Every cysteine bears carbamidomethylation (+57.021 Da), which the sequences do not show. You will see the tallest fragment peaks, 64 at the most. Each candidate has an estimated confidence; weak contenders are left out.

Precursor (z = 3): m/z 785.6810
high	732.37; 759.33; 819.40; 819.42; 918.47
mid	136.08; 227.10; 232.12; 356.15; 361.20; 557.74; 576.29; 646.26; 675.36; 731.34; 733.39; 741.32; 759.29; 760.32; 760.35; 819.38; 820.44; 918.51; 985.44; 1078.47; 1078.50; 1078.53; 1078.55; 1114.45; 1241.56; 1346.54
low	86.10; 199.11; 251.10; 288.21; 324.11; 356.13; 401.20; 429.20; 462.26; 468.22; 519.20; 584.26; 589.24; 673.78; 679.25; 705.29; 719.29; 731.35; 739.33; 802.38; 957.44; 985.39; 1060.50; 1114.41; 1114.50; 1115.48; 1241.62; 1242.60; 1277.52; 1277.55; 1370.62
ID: FGSHCGIPEEYCVSGVNTWR
Estimated confidence: 99%
Elemental formula: C102H147N29O32S2
Bond coverage: 10 of 19
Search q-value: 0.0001
Measured neutral mass: 2354.021 Da
Fragment annotation:
  361.20 y2
  576.29 y4
  675.36 y5
  732.37 y6
  819.40 y7
  918.47 y8
  1078.50 y9
  1241.56 y10
  1370.62 y11
  759.33 b7
  985.44 b9
  1114.45 b10
  557.74 b10 2+
  1277.52 b11
  719.29 b12 2+
  802.38 y7-NH3
  401.20 y7-H2O 2+
  1060.50 y9-H2O
  741.32 b7-H2O
  731.34 a7
  199.11 internal PE-CO
  227.10 internal PE
  324.11 internal YC
  356.15 internal PEE
  86.10 L/I immonium
  136.08 Y immonium

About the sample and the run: Species of origin: Homo sapiens. Enzyme: trypsin. The experiment used TripleTOF 5600 as its mass spectrometer.